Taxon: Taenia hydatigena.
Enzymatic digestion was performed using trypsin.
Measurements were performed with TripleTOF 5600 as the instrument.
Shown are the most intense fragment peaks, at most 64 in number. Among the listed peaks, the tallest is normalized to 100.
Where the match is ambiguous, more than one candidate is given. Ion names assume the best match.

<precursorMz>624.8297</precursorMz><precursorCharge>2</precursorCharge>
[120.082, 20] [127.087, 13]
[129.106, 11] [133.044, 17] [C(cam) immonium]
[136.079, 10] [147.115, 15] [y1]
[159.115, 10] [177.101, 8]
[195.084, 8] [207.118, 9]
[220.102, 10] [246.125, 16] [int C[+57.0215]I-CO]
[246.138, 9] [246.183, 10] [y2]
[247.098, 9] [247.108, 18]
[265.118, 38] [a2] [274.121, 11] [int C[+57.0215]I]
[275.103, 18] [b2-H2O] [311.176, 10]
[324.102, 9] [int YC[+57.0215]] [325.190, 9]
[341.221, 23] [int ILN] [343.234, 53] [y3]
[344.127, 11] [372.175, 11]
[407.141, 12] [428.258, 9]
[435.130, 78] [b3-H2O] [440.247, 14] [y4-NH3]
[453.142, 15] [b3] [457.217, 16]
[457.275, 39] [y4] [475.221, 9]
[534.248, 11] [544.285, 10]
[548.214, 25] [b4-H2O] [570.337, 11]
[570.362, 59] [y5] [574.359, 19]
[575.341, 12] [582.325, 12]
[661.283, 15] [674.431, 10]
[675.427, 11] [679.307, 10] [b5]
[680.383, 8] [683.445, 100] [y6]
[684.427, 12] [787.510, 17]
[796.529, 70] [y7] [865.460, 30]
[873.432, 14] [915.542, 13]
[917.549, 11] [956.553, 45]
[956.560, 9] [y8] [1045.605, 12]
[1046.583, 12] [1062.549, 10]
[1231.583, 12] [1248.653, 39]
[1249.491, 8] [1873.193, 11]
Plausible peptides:
1. EYC[+57.0215]IILNPVK 90%
Chemical formula: C57H93N13O16S | Theoretical neutral mass: 1247.6584 Da | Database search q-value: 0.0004 | Residues the ladder does not order: E1-Y2